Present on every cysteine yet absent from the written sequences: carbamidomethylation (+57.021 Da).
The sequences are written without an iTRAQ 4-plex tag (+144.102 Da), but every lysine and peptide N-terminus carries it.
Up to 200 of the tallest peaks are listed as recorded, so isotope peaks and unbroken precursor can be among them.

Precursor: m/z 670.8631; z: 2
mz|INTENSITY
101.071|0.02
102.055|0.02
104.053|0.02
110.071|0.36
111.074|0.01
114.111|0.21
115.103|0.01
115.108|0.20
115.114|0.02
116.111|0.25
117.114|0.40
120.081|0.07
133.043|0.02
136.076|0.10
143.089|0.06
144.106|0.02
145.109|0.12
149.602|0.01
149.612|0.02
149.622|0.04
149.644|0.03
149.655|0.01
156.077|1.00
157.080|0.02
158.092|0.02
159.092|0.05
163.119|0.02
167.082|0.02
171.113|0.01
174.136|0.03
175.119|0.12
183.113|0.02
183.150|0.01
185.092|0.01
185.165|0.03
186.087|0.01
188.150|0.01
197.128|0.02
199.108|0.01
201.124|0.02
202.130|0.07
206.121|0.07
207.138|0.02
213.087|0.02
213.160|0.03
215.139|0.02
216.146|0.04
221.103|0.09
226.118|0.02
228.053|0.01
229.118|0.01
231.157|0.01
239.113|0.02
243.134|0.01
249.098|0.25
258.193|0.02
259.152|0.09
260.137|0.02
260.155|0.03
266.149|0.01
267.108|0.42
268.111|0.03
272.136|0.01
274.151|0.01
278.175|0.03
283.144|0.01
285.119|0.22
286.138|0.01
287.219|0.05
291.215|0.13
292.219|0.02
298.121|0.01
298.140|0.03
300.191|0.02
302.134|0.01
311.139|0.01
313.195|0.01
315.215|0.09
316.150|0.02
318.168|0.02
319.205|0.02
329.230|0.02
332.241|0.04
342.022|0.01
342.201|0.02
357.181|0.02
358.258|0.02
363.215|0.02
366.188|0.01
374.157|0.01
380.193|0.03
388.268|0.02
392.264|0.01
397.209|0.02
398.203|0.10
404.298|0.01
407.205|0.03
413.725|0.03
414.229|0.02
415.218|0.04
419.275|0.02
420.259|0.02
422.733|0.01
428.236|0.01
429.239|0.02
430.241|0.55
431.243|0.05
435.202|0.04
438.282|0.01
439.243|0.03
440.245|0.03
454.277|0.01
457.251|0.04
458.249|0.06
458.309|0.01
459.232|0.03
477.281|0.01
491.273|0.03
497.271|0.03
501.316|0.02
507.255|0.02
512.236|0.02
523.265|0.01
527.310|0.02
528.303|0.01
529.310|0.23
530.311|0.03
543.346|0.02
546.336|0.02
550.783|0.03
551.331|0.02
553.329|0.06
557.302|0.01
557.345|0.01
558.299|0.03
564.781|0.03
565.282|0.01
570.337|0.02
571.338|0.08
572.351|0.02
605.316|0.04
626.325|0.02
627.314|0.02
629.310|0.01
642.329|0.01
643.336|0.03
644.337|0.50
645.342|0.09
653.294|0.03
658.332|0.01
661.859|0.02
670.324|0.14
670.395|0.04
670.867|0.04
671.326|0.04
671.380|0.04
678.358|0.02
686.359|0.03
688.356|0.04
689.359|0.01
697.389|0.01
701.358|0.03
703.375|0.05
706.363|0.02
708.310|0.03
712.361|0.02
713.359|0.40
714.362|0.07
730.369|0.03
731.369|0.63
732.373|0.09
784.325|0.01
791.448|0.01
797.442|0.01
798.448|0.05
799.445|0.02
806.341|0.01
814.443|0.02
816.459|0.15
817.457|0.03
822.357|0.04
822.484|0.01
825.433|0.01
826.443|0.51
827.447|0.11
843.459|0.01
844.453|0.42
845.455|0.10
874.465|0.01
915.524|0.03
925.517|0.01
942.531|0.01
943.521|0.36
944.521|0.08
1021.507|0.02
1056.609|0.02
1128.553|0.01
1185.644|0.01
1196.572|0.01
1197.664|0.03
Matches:
#1 GLDVDSLVIEH: near certain
PTMs: only the fixed ones
Matched intensity: 69%
Protein: Large ribosomal subunit protein uL22 (Rpl17, Q9CPR4)
Residues: 106-116
Neutral mass: 1339.712 Da
Termini: one end was not made by the enzyme
Order taken from the database: none
Ions assigned: imm(E) (102.055), imm(H) (110.071), imm(H) isotope (111.074), tag reporter (114.111), tag reporter (115.103), tag reporter (115.108), tag reporter (115.114), tag reporter (116.111), tag reporter (117.114), intact tag (145.109), y1 (156.077), y1 isotope (157.080), a1 (174.136), internal SL-H2O (183.113), internal LV-CO (185.165), internal SL (201.124), b1 (202.130), internal LV (213.160), internal IE-CO (215.139), internal LD (229.118), internal IE (243.134), y2-H2O (267.108), y2-H2O isotope (268.111), y2 (285.119), a2 (287.219), internal DSL-H2O (298.140), internal SLV (300.191), internal VDS (302.134), b2 (315.215), internal DSL (316.150), internal VIE (342.201), y3-H2O (380.193), y3 (398.203), internal VDSL (415.218), b3 (430.241), b3 isotope (431.243), y4 (497.271), a4 (501.316), b4 (529.310), b4 isotope (530.311), b5-H2O (626.325), b5 (644.337), b5 isotope (645.342), p-H2O²⁺ (661.859), p²⁺ (670.867), y6 (697.389), a6 (703.375), b6-H2O (713.359), b6-H2O isotope (714.362), b6 (731.369), b6 isotope (732.373), a7 (816.459), a7 isotope (817.457), b7-H2O (826.443), b7-H2O isotope (827.447), b7 (844.453), b7 isotope (845.455), a8 (915.524), b8-H2O (925.517), b8 (943.521), b8 isotope (944.521), b9 (1056.609), b10 (1185.644)

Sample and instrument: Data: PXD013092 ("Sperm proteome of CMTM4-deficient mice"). Material from Mus musculus was analysed. Recorded for this sample: material: sperm; itraq mix: Cmtm4 knockout and wild type. Protein digestion was performed with trypsin. The mass spectrometer used for acquisition was Q Exactive.